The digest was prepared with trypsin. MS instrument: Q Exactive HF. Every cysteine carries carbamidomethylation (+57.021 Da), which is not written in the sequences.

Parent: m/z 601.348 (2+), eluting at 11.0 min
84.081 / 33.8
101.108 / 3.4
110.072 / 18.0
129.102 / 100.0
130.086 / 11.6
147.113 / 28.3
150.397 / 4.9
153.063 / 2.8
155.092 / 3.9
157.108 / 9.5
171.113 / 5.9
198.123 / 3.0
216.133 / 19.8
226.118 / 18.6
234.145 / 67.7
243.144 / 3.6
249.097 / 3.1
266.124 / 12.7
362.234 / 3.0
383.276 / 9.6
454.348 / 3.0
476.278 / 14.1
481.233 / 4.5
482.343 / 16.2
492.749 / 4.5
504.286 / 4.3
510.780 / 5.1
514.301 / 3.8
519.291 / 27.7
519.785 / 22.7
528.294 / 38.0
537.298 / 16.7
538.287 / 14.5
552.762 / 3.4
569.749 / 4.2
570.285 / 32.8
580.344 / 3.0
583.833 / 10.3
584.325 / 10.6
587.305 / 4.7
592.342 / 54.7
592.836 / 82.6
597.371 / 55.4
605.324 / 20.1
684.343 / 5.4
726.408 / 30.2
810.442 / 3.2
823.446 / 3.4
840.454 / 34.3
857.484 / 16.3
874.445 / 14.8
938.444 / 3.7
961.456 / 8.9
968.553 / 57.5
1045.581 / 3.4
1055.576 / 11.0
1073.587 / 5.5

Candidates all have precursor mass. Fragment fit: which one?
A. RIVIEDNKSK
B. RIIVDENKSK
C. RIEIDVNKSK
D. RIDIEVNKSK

Answer: B

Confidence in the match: 0.99
Ion assignments: imm. K-NH3 = 84.081, imm. K = 101.108, y1-H2O = 129.102, y1-NH3 = 130.086, y1 = 147.113, y2-H2O = 216.133, y2 = 234.145, int NK = 243.144, y3 = 362.234, b3 = 383.276, a4 = 454.348, y4 = 476.278, b4 = 482.343, y9-H2O 2+ = 514.301, b9-H2O 2+ = 519.291, b9-NH3 2+ = 519.785, b9 2+ = 528.294, b5-NH3 = 580.344, y5-H2O = 587.305, precursor-H2O 2+ = 592.342, precursor-NH3 2+ = 592.836, b5 = 597.371, y5 = 605.324, b6 = 726.408, b7 = 840.454, b8 = 968.553, y9 = 1045.581, b9 = 1055.576